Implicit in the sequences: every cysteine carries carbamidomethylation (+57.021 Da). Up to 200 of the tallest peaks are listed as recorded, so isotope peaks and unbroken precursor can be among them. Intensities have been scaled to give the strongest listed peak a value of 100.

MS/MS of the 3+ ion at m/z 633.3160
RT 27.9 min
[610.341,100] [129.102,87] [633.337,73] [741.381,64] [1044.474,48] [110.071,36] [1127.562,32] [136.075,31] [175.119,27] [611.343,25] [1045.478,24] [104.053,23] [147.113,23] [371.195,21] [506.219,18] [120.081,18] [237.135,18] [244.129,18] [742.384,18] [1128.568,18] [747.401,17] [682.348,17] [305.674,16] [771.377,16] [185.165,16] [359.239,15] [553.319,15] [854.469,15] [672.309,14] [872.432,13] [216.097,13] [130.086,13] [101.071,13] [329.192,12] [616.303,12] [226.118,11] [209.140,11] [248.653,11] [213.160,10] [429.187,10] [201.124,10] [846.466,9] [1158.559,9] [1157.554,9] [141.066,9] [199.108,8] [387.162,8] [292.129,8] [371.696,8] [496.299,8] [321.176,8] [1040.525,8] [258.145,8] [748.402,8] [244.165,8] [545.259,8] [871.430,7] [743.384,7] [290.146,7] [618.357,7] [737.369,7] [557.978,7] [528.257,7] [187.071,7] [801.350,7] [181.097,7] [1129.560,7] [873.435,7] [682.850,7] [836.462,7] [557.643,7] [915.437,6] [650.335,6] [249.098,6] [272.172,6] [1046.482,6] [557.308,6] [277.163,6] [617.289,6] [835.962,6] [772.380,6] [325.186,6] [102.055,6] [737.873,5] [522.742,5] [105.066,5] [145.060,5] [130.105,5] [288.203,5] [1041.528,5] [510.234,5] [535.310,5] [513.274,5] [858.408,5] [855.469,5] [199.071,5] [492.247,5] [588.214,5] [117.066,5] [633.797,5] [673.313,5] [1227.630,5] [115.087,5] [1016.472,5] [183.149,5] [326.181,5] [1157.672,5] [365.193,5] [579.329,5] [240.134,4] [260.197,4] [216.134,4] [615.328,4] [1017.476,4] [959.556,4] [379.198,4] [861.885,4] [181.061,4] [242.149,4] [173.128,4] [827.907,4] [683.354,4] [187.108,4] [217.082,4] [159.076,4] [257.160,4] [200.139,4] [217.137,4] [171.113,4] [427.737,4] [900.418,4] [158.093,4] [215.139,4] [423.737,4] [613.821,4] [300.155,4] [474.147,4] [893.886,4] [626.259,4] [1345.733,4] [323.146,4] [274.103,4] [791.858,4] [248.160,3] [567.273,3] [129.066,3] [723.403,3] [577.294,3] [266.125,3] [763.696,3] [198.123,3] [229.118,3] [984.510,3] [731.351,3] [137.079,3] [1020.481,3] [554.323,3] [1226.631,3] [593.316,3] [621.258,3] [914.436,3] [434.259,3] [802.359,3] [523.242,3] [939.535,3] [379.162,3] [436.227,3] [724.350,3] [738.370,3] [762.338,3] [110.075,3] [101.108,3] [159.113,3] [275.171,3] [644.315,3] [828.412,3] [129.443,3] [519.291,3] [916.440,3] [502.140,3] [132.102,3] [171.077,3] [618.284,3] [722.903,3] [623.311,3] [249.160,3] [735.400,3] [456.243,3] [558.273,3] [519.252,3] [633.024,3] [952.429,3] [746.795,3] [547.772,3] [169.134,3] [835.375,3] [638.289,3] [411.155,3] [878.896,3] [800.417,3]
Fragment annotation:
175.119,y1 +R
288.203,y2 +I
359.239,y3 +A
496.299,y4 +H
248.653,y4²⁺
553.319,y5 +G
277.163,y5²⁺
610.341,y6 +G
305.674,y6²⁺
741.381,y7 +M
371.195,y7²⁺
854.469,y8 +I
427.737,y8²⁺
1040.525,y10 +GE
1127.562,y11 +S
1226.631,y12 +V
613.821,y12²⁺
682.348,y13²⁺ +H
827.907,y15²⁺ +YQ
145.060,b2 +SG
244.129,b3 +V
672.309,b6 +YQH
771.377,b7 +V
858.408,b8 +S
915.437,b9 +G
1044.474,b10 +E
522.742,b10²⁺
1157.554,b11 +I
158.093,y1-NH3
593.316,y6-NH3
724.350,y7-NH3
737.369,y14-H2O²⁺
226.118,b3-H2O
117.066,a2
216.134,a3
644.315,a6
743.384,a7
1016.472,a10
1129.560,a11
159.076,internal GE-CO
159.113,internal VS-CO
187.071,internal GE
187.108,internal VS
209.140,internal HV-CO
237.135,internal HV
266.125,internal QH
274.103,internal SGE
292.129,internal YQ
300.155,internal GEI
323.146,internal GGHA
365.193,internal QHV
429.187,internal YQH
528.257,internal VYQH
101.071,imm. Q
102.055,imm. E
104.053,imm. M
110.071,imm. H
136.075,imm. Y
137.079,imm. Y+i
371.696,y7²⁺+i
523.242,b10²⁺+i
554.323,y5+i
611.343,y6+i
673.313,b6+i
682.850,y13²⁺+i
683.354,y13²⁺+2i
737.873,y14-H2O²⁺+i
738.370,y14-H2O²⁺+2i
742.384,y7+i
772.380,b7+i
828.412,y15²⁺+i
855.469,y8+i
916.440,b9+i
1017.476,a10+i
1041.528,y10+i
1045.478,b10+i
1046.482,b10+2i
1128.568,y11+i
1158.559,b11+i
1227.630,y12+i
What it could be:
* SGVYQHVSGEIMGGHAIR	0.99
PTMs: none
Chemical formula: C81H128N26O25S
Residues the ladder does not order: S1-G2, Y4-Q5

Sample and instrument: Cleavage enzyme: trypsin. The data come from Q Exactive HF-X.